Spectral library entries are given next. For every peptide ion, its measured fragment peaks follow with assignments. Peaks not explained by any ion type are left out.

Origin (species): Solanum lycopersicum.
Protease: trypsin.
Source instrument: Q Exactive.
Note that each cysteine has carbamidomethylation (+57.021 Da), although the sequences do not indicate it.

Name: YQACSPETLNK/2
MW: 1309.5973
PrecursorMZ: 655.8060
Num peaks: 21
129.102 29 y1-H2O
136.076 100 Y immonium
147.112 7 y1
200.102 3 int(QA)
227.103 5 int(PE)
261.155 14 y2
264.133 2 a2
275.102 10 b2-NH3
292.129 47 b2
310.140 6 int(PET-H2O)
328.150 5 int(PET)
363.167 10 b3
374.241 6 y3
475.288 16 y4
565.269 5 y10-H2O++
683.377 2 y6-H2O
701.382 25 y6
788.416 25 y7
948.442 13 y8
1019.482 49 y9
1130.526 9 y10-NH3
Certainty: high

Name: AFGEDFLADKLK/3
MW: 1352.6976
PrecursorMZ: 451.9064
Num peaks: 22
120.081 100 F immonium
129.102 27 y1-H2O
130.086 2 y1-NH3
147.113 8 y1
159.077 13 int(GE-CO)
187.072 12 int(GE)
191.118 34 a2
219.113 5 b2
235.107 9 int(DF-CO)
244.129 3 int(DK)
260.197 3 y2
263.103 3 int(DF)
302.099 12 int(GED)
344.226 2 y6++
388.294 7 y3
428.253 9 int(LADK)
449.167 3 int(FGED)
503.321 3 y4
574.358 22 y5
687.441 10 y6
834.516 4 y7
949.539 4 y8
Certainty: high

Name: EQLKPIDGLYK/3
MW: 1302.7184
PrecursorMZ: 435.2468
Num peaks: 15
129.102 100 y1-H2O
130.087 14 y1-NH3
136.076 29 Y immonium
147.113 23 y1
240.098 15 b2-H2O
286.140 12 int(IDG)
310.177 24 y2
326.172 7 int(PID)
383.193 6 int(PIDG)
403.228 9 y7++
480.282 15 y4
578.333 7 b5-H2O
595.309 19 y5
708.394 5 y6
805.446 24 y7
Certainty: high

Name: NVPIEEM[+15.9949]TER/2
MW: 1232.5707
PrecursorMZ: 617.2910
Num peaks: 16
175.119 18 y1
183.149 69 int(PI-CO)
186.124 94 a2
211.143 24 int(PI)
214.119 19 b2
340.188 5 int(PIE)
405.207 5 y3
478.738 7 y8-CH4SO++
510.736 48 y8++
681.287 11 y5
746.332 38 y6-CH4SO
810.329 58 y6
859.418 20 y7-CH4SO
923.417 24 y7
956.468 100 y8-CH4SO
1020.466 58 y8
Certainty: high